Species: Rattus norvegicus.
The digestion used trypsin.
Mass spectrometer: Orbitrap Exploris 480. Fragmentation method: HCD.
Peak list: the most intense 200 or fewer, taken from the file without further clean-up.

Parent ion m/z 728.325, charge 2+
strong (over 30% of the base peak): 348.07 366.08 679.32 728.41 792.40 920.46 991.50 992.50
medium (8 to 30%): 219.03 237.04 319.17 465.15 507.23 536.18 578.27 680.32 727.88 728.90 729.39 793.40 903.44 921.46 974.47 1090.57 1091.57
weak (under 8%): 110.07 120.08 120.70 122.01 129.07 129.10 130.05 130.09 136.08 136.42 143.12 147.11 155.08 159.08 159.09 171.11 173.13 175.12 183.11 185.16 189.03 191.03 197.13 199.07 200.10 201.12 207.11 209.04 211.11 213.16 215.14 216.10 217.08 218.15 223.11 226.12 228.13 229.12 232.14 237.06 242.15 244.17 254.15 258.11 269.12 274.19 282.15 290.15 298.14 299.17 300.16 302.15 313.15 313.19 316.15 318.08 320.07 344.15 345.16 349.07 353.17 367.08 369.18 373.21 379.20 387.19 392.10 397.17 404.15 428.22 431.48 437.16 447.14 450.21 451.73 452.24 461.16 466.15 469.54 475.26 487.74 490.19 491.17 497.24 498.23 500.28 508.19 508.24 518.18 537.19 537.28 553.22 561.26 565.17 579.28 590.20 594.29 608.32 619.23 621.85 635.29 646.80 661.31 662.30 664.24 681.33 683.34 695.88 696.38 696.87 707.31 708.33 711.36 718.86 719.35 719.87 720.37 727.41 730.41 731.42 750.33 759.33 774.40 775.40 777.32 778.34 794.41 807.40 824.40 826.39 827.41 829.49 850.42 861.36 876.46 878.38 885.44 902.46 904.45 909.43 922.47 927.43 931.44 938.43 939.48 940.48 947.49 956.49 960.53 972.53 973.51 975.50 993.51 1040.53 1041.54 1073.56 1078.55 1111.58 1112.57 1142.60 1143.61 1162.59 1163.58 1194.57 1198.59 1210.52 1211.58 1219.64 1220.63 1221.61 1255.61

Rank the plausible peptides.
C[Methylthio]SEVAQLTAGMSGR
Confidence: 99%
Also possible: nothing close

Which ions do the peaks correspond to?
991.50  y10
679.32  y7
920.46  y9
792.40  y8
348.07  b3-H2O
366.08  b3
992.50  y10 13C
578.27  y6
507.23  y5
921.46  y9 13C
1090.57  y11
680.32  y7 13C
793.40  y8 13C
465.15  b4
219.03  b2-H2O
319.17  y3
237.04  b2
974.47  y10-NH3
903.44  y9-NH3
536.18  b5
1091.57  y11 13C
175.12  y1
316.15  internal SEV
200.10  internal AQ
199.07  internal SE-H2O
201.12  internal EV-CO
209.04  a2
579.28  y6 13C
450.21  y4
232.14  y2
777.32  b7
299.17  internal VAQ
664.24  b6
229.12  internal EV
902.46  y9-H2O
217.08  internal SE
171.11  internal VA
518.18  b5-H2O
387.19  internal SEVA
367.08  b3 13C
122.01  a1
349.07  b3-H2O 13C
922.47  y9 13C2
508.24  y5 13C
466.15  b4 13C
508.19  a5
428.22  internal EVAQ
681.33  y7 13C2
242.15  internal QL
447.14  b4-H2O
302.15  y3-NH3
129.07  internal AG
794.41  y8 13C2
211.11  internal EV-H2O
661.31  y7-H2O
298.14  internal SEV-H2O
878.38  b8
143.12  internal VA-CO
537.19  b5 13C
197.13  internal LT-H2O
451.73  y9-H2O++
452.24  y9-H2O++ 13C
215.14  internal LT
487.74  y10-NH3++

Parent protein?
ATPase family AAA domain-containing protein 3A (Atad3a, Q3KRE0), residues 514 to 527.

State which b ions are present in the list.
b2, b3, b4, b5, b6, b7 and b8.

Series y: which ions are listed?
y1, y2, y3, y4, y5, y6, y7, y8, y9, y10 and y11.